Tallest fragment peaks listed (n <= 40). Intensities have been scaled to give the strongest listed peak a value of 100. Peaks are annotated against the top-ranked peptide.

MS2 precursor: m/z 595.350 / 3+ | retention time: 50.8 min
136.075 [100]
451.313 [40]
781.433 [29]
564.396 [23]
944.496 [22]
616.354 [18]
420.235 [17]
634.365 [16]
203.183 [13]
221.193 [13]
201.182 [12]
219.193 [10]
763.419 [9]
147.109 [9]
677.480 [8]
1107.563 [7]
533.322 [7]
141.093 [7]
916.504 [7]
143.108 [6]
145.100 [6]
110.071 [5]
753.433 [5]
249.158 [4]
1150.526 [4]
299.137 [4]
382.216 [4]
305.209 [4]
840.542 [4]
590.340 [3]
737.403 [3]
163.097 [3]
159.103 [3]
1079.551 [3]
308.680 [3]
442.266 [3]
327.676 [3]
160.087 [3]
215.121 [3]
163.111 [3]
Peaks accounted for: 451.313 -> y1 +K[+304.2054] | 564.396 -> y2 +I | 677.480 -> y3 +L | 840.542 -> y4 +Y | 420.235 -> b1 +[+304.2054]-D | 533.322 -> b2 +L | 634.365 -> b3 +T | 781.433 -> b4 +F | 944.496 -> b5 +Y | 1107.563 -> b6 +Y | 616.354 -> b3-H2O | 763.419 -> b4-H2O | 753.433 -> a4 | 916.504 -> a5 | 136.075 -> imm. Y | 305.209 -> tag ion
Suggested sequence: [+304.2054]-DLTFYYLIK[+304.2054]
Assignment confidence: 0.99
Runners-up: none close
Modified residues: an iTRAQ 8-plex tag on the N-terminus and an iTRAQ 8-plex tag on K9; Elemental formula: C73[13C]14H134N16[15N]2O21; Calculated mass: 1783.0381 Da; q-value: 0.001

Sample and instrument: Sample conditions: organism: Mus musculus; strain: C57BL/6; material: circulating small extracellular vesicles from blood; extract: ultracentrifugation-purified small extracellular vesicles, tryptic peptides; diet: control diet and high fat diet samples mixed (iTRAQ). Digestion of the proteins employed trypsin. Instrument = Q Exactive.